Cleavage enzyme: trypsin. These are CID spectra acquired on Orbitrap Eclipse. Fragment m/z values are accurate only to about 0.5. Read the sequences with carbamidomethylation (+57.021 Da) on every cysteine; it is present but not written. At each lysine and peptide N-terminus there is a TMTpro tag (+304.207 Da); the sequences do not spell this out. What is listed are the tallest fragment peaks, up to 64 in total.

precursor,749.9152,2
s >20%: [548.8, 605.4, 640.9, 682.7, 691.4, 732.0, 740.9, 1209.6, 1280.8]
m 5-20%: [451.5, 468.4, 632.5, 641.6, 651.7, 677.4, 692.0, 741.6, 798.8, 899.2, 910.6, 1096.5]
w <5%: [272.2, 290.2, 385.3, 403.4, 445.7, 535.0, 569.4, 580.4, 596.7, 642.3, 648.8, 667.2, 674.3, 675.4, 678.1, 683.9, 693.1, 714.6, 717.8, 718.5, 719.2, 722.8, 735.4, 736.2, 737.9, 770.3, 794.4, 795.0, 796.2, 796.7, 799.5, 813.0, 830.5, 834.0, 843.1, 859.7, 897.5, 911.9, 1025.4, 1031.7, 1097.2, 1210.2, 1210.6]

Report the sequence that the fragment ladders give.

The precursor at m/z 749.9152, charge 2+, has a neutral mass of 1497.816 Da.

y ladder (C-terminus first), start = water + proton (19.018):
y(n) 290.2: +271.2 = a mass that would fit D + R
y(n) 403.4: +113.2 = L/I
y(n) 1031.7: +628.3 = a gap, left open
Step from the last y ion to MH+: 467.1 = Y with the terminal +304.21

Reading from the N-terminal end, the b series starts at a proton (1.007):
b1 468.4: +467.4 = Y with the terminal +304.21
b2 569.4: +101.0 = T
b3 682.7: +113.3 = L/I
b4 796.7: +114.0 = N
b5 910.6: +113.9 = N
b6 1096.5: +185.9 = W
b7 1209.6: +113.1 = L/I
b8 1280.8: +71.2 = A
What is left from the last b ion to MH+ less water: 200.0 = a mass that would fit A + E, or L/I + S, or T + V

These steps get as far as YTLNNWLA{200.0}, leaving the gaps open. L is written for L/I.

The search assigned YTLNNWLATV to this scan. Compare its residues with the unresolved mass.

The gap of 200.0 is TV, calculated 200.116.
The whole peptide comes to 1497.815 Da, against 1497.816 measured.

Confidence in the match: 99%
Peaks accounted for:
y3+: 290.2
y4+: 403.4
y9+: 1031.7
b1+: 468.4
b2+: 569.4
b3+: 682.7
b4+: 796.7
b5+: 910.6
b6+: 1096.5
b7+: 1209.6
b8+: 1280.8
y3-H2O+: 272.2
y4-H2O+: 385.3
y7-H2O+: 799.5
p-H2O++: 740.9